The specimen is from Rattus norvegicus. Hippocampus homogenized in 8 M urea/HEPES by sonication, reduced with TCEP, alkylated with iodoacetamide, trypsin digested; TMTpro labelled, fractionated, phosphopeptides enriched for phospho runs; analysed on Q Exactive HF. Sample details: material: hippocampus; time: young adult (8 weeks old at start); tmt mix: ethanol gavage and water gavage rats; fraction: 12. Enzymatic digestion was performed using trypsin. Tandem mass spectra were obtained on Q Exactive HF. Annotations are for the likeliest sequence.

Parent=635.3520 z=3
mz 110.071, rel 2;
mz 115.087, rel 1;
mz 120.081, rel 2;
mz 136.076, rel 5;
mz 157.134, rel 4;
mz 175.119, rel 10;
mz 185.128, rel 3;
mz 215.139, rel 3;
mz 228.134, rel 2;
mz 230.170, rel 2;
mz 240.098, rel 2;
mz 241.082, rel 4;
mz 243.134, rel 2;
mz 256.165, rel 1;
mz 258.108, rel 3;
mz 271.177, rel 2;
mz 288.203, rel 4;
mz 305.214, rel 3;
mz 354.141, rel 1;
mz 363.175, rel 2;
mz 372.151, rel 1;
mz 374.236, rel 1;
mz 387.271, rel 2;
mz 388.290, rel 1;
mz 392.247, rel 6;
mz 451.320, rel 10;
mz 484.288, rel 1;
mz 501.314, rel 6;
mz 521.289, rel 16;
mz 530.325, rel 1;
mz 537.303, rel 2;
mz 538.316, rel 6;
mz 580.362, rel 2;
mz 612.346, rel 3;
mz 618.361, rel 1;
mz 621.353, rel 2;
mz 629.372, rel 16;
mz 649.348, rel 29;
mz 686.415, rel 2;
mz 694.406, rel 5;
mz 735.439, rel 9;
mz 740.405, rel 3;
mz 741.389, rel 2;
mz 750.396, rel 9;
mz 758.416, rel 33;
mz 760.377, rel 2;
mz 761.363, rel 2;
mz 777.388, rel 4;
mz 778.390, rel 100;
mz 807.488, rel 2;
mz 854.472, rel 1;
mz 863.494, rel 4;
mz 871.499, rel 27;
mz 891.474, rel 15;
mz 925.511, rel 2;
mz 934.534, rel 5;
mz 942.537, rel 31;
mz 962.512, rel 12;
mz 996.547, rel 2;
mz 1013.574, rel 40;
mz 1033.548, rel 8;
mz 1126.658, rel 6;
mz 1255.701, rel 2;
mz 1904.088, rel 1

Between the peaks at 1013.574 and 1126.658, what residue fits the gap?
The two peaks differ by 113.084; this matches leucine or isoleucine (L/I), residue mass 113.084.

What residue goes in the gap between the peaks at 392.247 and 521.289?
Spacing 129.042 -> glutamate (E), residue mass 129.043.

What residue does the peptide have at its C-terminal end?
R, that is, arginine.

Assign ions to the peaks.
m/z 175.119: y1
m/z 288.203: y2
m/z 387.271: y3
m/z 501.314: y4
m/z 629.372: y5
m/z 758.416: y6
m/z 871.499: y7
m/z 942.537: y8
m/z 1013.574: y9
m/z 1126.658: y10
m/z 1255.701: y11
m/z 392.247: b1
m/z 521.289: b2
m/z 649.348: b3
m/z 778.390: b4
m/z 891.474: b5
m/z 962.512: b6
m/z 1033.548: b7
m/z 271.177: y2-NH3
m/z 484.288: y4-NH3
m/z 612.346: y5-NH3
m/z 740.405: y6-H2O
m/z 741.389: y6-NH3
m/z 854.472: y7-NH3
m/z 925.511: y8-NH3
m/z 996.547: y9-NH3
m/z 760.377: b4-H2O
m/z 761.363: b4-NH3
m/z 621.353: a3
m/z 750.396: a4
m/z 157.134: internal IA-CO
m/z 185.128: internal IA
m/z 215.139: internal EI-CO
m/z 240.098: internal EQ-H2O
m/z 243.134: internal EI
m/z 256.165: internal IAA
m/z 258.108: internal EQ
m/z 354.141: internal EQN-H2O
m/z 372.151: internal EQN
m/z 305.214: whole tag

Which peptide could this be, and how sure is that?
  [+304.2071]-SEQEIAALEQNVIR (99%)